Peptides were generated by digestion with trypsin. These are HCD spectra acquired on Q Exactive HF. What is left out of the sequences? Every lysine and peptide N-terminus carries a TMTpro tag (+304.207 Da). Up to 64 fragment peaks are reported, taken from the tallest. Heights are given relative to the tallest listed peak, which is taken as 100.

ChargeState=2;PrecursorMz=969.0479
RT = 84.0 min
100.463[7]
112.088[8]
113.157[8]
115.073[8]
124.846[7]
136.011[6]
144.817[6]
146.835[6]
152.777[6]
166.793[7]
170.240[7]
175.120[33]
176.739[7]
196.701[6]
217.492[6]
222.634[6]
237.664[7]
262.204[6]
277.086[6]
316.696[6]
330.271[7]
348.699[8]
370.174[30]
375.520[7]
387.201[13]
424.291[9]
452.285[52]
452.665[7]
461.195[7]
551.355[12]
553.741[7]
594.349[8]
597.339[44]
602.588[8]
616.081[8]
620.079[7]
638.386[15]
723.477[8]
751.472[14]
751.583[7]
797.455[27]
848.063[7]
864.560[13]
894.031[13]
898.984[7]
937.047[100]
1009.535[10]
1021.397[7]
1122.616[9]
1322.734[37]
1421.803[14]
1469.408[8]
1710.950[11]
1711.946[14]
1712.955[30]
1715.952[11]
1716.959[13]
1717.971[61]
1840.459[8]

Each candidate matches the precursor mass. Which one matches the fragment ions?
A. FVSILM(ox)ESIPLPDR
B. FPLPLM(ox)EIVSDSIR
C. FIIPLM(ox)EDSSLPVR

FVSILM(ox)ESIPLPDR, option A. Matched b and y ions stand at 9 for A, 2 for B and 2 for C.

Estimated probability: 0.99
Matched peaks: 112.09 = imm R-NH3; 175.12 = y1+; 370.17 = y3-NH3+; 387.20 = y3+; 424.29 = a1+; 452.29 = b1+; 551.36 = b2+; 597.34 = y5+; 638.39 = b3+; 723.48 = a4+; 751.47 = b4+; 797.46 = y7+; 864.56 = b5+; 937.05 = p-CH4SO++; 1009.54 = y9-CH4SO+; 1122.62 = b7-H2O+; 1322.73 = b9-H2O+; 1421.80 = y13-CH4SO+